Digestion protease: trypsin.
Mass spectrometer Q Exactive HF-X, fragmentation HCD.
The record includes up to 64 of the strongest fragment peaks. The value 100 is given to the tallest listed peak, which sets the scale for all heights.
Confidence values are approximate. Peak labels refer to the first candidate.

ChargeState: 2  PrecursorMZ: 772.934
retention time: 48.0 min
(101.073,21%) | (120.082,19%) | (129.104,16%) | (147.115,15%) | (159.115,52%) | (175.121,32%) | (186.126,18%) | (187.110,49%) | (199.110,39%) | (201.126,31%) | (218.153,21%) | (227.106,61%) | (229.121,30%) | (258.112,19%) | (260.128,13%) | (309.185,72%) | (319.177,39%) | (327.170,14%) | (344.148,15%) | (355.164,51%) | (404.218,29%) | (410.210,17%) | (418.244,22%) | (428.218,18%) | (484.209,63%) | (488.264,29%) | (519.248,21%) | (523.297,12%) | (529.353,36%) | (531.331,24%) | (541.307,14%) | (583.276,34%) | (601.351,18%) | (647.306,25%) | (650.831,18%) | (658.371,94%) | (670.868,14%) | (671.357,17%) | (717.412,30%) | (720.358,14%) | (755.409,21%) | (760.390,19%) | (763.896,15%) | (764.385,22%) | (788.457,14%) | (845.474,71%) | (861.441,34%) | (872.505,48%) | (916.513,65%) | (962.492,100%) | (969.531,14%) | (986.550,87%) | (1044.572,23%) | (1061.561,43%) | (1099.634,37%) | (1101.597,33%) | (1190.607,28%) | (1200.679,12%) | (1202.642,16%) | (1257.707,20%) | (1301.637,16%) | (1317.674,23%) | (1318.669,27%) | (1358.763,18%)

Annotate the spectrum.
mz,ion
101.073,Q immonium
159.115,a2
175.121,y1
187.110,b2
260.128,int TGT
327.170,b4-18
428.218,b5-18
488.264,y4
541.307,b6-18
601.351,y5
658.371,y6
872.505,y8
969.531,y9-17
986.550,y9
1099.634,y10
1200.679,y11
1257.707,y12
1358.763,y13

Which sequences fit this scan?
SVTGTLNTLGLNQAR (confident, 99%)
Likely interfering peptide: VEDTGQAGAWLVSGR, charge 2, m/z 773.40; its peaks: b2 229.121, y3 319.177, b3 344.148, y4 418.244, y5 531.331, y6 717.412, y8 845.474, y9 916.513, y10 1044.572, y11 1101.597, y12 1202.642, y13 1317.674